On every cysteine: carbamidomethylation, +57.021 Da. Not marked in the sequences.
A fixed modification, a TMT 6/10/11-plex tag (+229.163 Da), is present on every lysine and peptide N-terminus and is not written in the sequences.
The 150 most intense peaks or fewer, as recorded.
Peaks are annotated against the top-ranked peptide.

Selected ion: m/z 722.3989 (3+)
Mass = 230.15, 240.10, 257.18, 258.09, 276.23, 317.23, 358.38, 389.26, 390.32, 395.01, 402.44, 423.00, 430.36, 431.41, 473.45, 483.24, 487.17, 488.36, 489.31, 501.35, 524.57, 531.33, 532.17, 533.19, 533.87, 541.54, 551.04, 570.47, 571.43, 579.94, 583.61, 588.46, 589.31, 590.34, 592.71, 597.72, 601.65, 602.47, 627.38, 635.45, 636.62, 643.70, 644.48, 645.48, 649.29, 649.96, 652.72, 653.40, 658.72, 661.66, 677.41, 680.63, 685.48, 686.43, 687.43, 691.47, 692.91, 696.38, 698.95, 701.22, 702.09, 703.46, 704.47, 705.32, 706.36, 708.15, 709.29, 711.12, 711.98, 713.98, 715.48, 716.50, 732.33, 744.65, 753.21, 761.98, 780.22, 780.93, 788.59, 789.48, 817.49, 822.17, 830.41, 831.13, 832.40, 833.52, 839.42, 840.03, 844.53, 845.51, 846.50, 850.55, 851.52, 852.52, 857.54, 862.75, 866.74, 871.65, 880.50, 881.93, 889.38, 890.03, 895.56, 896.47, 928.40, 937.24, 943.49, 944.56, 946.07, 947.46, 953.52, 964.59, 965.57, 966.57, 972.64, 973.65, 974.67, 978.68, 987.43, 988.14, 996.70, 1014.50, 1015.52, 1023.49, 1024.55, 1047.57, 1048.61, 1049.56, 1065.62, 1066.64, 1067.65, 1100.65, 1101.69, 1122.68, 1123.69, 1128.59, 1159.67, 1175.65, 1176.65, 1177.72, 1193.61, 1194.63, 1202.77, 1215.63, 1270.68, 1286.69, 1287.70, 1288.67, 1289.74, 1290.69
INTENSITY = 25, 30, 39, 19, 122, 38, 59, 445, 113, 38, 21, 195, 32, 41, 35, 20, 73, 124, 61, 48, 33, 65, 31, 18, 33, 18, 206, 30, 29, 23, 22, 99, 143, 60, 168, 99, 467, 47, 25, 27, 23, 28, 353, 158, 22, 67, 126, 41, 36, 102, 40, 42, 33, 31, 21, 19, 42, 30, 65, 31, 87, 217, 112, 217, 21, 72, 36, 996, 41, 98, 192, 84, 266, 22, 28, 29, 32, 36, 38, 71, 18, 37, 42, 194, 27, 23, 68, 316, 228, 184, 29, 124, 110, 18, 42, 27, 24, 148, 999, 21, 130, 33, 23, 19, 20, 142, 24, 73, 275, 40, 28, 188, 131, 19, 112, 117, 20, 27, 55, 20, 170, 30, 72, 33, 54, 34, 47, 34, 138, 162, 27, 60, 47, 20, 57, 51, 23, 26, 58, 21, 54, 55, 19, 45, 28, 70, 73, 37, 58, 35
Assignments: y2 +TR at 276.23 | y3 +L at 389.26 | y4 +V at 488.36 | y5 +T at 589.31 | y6 +N at 703.46 | y7 +F at 850.55 | y8 +N at 964.59 | y9 +T at 1065.62 | y10 +Q at 1193.61 | y10(2+) at 597.72 | y11(2+) +Q at 661.66 | b3 +TSL at 531.33 | b4 +I at 644.48 | b5 +A at 715.48 | b6 +E at 844.53 | b6(2+) at 423.00 | b7 +Q at 972.64 | b8 +Q at 1100.65 | b8(2+) at 551.04 | b9(2+) +T at 601.65 | b11(2+) +NF at 732.33 | b14(2+) +NTV at 889.38 | y6-H2O at 685.48 | y10-H2O(2+) at 588.46 | y5 M+1 at 590.34 | b4 M+1 at 645.48 | y6 M+1 at 704.47 | b5 M+1 at 716.50 | y8 M+1 at 965.57 | b8 M+1 at 1101.69
Interpretation: TSLIAEQQTNFNTVLTR
How sure: 0.99
Other contenders: none
Elemental formula: C91[13C]4H158N25[15N]O31
Theoretical neutral mass: 2164.1691 Da
Precursor mass error: +2.7 ppm
Protein match: RB1-inducible coiled-coil protein 1 (RB1CC1, Q8TDY2)
Protein's organism: Homo sapiens

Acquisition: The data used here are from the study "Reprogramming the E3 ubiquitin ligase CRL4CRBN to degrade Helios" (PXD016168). The material is from Homo sapiens. The sample: run type: fraction series; strain: Jurkat; material: cells; health: T-cell acute lymphoblastic leukemia cell line; time: 4 hours; tmt channels: vehicle (DMSO) x3, ALV1 1 µM, ALV2 1 µM; fraction: 11. Cleaved with trypsin. Precursors were fragmented using CID; instrument: Orbitrap Fusion Lumos. The fragment scans are low resolution (about ±0.5 m/z).